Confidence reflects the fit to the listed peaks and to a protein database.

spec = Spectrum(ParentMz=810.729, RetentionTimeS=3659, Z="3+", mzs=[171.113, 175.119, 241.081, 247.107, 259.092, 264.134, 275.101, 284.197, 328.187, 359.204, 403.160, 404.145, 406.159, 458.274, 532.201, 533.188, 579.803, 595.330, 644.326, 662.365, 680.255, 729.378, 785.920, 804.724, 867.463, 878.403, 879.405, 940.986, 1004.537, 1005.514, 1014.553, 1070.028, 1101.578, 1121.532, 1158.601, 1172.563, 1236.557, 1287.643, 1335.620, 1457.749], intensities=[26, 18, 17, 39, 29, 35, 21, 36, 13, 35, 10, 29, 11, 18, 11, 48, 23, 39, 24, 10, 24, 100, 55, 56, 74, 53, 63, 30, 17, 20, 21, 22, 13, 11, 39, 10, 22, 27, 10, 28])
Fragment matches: 175.12 y_1+ +R, 359.20 y_3+ +SP, 458.27 y_4+ +V, 595.33 y_5+ +H, 1014.55 y_9+, 1101.58 y_10+ +S, 1158.60 y_11+ +G, 579.80 y_11++, 1287.64 y_12+ +E, 644.33 y_12++, 1457.75 y_14+ +GL, 729.38 y_14++, 785.92 y_15++ +I, 940.99 y_17++ +FY, 1005.51 y_18++ +E, 1070.03 y_19++ +E, 275.10 b_2-NH3+, 403.16 b_3-H2O+, 404.15 b_3-NH3+, 532.20 b_4-H2O+, 533.19 b_4-NH3+, 680.26 b_5-NH3+, 264.13 a_2+, 804.72 prec-H2O+++, 171.11 internal IG, 241.08 internal EE-H2O, 259.09 internal EE, 284.20 internal IGL, 406.16 internal EEF
Interpretation: QYEEFYIGLEGSFGSKHVSPR
Probability: 0.99
Mods: none | Elemental formula: C111H160N28O34 | Calculated mass: 2429.1652 Da | Share of listed intensity explained: 73% | Bonds covered: 13 of 20 | From protein: DNA replication licensing factor MCM3 (Mcm3, P25206) | Organism: Mus musculus | Precursor neutral mass: 2429.165 Da | Stretches of unproven order: Q1-Y2, F5-Y6, G8-L9, F13-K16, S19-P20

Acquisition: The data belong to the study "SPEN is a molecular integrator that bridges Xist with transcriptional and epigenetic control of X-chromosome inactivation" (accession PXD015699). Source organism: Mus musculus. Recorded for this sample: material: nuclear extract; extract: GFP-trap immunoprecipitate. Proteins were proteolysed with trypsin. Mass spectrometer: Q Exactive HF-X. Fragmentation method: HCD.